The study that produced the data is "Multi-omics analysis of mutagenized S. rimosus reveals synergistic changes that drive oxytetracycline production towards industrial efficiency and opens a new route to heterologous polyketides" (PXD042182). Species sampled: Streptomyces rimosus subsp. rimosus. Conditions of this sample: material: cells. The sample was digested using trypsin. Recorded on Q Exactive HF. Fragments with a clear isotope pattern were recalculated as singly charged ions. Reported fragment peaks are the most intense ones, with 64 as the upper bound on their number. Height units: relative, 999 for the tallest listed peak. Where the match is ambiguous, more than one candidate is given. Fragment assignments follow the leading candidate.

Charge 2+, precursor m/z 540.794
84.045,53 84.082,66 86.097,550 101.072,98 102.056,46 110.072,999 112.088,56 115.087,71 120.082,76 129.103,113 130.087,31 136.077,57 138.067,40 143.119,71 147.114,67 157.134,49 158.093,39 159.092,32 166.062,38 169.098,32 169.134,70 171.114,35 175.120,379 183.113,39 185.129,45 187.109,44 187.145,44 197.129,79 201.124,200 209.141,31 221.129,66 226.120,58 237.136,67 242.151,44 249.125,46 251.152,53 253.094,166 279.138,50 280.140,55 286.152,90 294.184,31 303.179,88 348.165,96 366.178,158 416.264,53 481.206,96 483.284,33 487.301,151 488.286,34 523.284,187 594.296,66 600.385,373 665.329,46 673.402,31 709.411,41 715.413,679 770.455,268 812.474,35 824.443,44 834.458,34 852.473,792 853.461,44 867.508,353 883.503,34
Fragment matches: y1 +R (175.12), y2 +Q (303.18), y3 +I (416.26), y4 +A (487.30), y5 +L (600.39), y6 +D (715.41), y7 +H (852.47), y8^2 +L (483.28), b3 +DLH (366.18), b4 +D (481.21), b5 +L (594.30), b6 +A (665.33), y1-NH3 (158.09), y2-NH3 (286.15), y7-H2O (834.46), b3-H2O (348.17), a2 (201.12), internal LA-CO (157.13), internal LA (185.13), internal IQ (242.15), internal LH (251.15), internal HD (253.09), immonium Q-NH3 (84.05), immonium L/I (86.10), immonium Q (101.07), immonium H (110.07), immonium R-NH3 (112.09)
Plausible peptides:
1) DLHDLAIQR, probability 99%
Chemical formula: C46H77N15O15 | Bonds covered: 8 of 8